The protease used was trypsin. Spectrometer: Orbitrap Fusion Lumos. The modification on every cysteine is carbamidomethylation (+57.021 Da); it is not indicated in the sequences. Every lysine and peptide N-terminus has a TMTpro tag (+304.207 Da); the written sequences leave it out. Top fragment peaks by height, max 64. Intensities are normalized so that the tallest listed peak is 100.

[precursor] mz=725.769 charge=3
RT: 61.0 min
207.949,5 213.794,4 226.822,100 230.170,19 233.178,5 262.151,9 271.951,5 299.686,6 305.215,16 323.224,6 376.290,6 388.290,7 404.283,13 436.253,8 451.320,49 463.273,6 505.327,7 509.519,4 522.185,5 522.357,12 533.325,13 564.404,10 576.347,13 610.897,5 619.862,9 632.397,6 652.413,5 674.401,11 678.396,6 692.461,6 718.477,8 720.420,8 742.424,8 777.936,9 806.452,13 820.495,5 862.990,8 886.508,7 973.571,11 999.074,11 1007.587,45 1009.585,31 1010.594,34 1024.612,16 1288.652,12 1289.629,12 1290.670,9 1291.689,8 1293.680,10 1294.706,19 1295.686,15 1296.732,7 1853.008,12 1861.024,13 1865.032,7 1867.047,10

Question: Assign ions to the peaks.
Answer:
ion	m/z
y1	451.32
y2	564.40
y3	692.46
y6	1024.61
y10++	886.51
b1	404.28
b2	533.33
b5++	576.35
b7++	678.40
b8++	742.42
b9++	806.45
b10++	862.99
y6-NH3	1007.59
a1	376.29
a2	505.33
whole tag	305.22

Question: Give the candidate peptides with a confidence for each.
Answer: VEKADGFQQLK - high, 99%

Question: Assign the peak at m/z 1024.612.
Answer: The peak at m/z 1024.612 is the ion y6, which here means the last 6 residues (GFQQLK), charge 1+.

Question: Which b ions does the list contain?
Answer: b1, b2, b5, b7, b8, b9 and b10.

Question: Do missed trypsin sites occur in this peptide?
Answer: Number missed: 1, directly after K3.

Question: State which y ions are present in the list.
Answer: y1, y2, y3, y6 and y10.